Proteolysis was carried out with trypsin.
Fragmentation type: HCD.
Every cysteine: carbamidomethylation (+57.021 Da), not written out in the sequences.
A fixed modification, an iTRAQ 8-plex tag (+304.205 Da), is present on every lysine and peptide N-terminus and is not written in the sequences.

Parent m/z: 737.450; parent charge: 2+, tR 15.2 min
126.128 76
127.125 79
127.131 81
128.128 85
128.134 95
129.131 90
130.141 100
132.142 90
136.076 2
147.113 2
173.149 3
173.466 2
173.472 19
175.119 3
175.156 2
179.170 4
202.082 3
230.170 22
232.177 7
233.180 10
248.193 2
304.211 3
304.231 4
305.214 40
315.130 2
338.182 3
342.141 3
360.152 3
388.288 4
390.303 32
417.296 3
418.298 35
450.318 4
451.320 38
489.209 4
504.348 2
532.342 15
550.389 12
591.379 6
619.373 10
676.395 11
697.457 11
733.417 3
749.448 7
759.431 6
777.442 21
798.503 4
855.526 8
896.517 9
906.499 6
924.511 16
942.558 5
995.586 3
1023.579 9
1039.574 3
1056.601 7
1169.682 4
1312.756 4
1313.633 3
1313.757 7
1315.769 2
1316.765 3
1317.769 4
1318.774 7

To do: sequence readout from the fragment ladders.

Taking the precursor at m/z 737.450 with its charge of 2+, we get a neutral mass of 1472.885 Da.

For the y series, read from the C-terminus and start from water plus a proton (19.018):
y1 451.320: +432.302 = K(+304.21)
y2 550.389: +99.069 = V
y3 697.457: +147.068 = F
y4 798.503: +101.046 = T
y5 855.526: +57.023 = G
y6 942.558: +87.032 = S
y7 1056.601: +114.043 = N
From the last y ion to the whole peptide (MH+): 417.29 = L/I with the terminal +304.21

b series from the N-terminal end, starting value H+ (1.007):
b1 418.298: +417.291 = L/I with the terminal +304.21
b2 532.342: +114.044 = N
b3 619.373: +87.031 = S
b4 676.395: +57.022 = G
b5 777.442: +101.047 = T
b6 924.511: +147.069 = F
b7 1023.579: +99.068 = V
What remains between the final b ion and the whole peptide (MH+, less water)? 432.30 = K(+304.21)

The match is the peptide INSGTFVK. Its calculated mass is 1472.881 Da. Note that the steps do not separate L from I.

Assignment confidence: 99%
Annotation: 305.214 -> tag ion, 360.152 -> int. NSGT, 390.303 -> a1, 418.298 -> b1, 451.320 -> y1, 504.348 -> a2, 532.342 -> b2, 550.389 -> y2, 591.379 -> a3, 619.373 -> b3, 676.395 -> b4, 697.457 -> y3, 749.448 -> a5, 759.431 -> b5-H2O, 777.442 -> b5, 798.503 -> y4, 855.526 -> y5, 896.517 -> a6, 906.499 -> b6-H2O, 924.511 -> b6, 942.558 -> y6, 995.586 -> a7, 1023.579 -> b7, 1039.574 -> y7-NH3, 1056.601 -> y7